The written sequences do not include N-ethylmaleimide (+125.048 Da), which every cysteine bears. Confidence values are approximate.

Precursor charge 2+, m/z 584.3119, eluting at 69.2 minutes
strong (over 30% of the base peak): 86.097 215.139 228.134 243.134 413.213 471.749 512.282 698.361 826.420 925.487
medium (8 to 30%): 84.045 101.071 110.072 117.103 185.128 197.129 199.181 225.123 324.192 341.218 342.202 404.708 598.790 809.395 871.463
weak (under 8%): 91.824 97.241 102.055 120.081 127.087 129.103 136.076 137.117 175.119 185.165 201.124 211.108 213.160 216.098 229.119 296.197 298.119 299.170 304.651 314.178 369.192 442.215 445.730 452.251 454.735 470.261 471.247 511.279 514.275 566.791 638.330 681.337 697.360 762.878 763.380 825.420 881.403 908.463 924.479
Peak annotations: 185.128 = y1 +R(+10) | 299.170 = y2 +N | 413.213 = y3 +N | 512.282 = y4 +V | 698.361 = y5 +W | 826.420 = y6 +Q | 925.487 = y7 +V | 243.134 = b2 +EI | 342.202 = b3 +V | 470.261 = b4 +Q | 681.337 = y5-NH3 | 809.395 = y6-NH3 | 908.463 = y7-NH3 | 454.735 = y7-NH3^2 | 511.279 = y8-NH3^2 | 225.123 = b2-H2O | 324.192 = b3-H2O | 452.251 = b4-H2O | 638.330 = b5-H2O | 102.055 = a1 | 215.139 = a2 | 185.165 = internal-IV-CO | 213.160 = internal-IV | 228.134 = internal-VQ | 341.218 = internal-IVQ | 84.045 = imm E-H2O | 86.097 = imm L/I | 101.071 = imm Q
Matches:
* EIVQWVNNR(+10) | 0.99
Modifications: a heavy SILAC label on R9 | Elemental formula: C45[13C]6H80N12[15N]4O15 | Monoisotopic mass: 1166.6072 Da | Backbone bonds with an ion: 7 of 8 | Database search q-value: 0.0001 | Residues the ladder does not order: E1-I2

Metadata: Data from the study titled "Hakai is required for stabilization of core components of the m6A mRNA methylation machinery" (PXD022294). Source organism: Drosophila melanogaster. Protease: trypsin. Spectra were recorded on Q Exactive Plus using HCD fragmentation.